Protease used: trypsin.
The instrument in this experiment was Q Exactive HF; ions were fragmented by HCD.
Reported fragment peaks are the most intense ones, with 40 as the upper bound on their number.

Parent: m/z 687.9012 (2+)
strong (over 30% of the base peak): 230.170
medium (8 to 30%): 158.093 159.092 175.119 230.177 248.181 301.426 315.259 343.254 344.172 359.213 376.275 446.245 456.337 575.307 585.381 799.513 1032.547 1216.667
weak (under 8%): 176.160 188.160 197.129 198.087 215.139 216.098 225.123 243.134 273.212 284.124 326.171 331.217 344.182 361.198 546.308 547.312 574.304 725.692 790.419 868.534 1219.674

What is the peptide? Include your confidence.
[TMT6plex]-LIETLSQWR (prob. 99%)

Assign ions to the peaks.
158.093 y1-NH3
159.092 imm. W
175.119 y1
230.170 whole tag
315.259 a1
326.171 internal IET-H2O
343.254 b1
344.172 y2-NH3
344.182 internal IET
361.198 y2
456.337 b2
585.381 b3
790.419 y6
799.513 b5
868.534 b6-H2O
1032.547 y8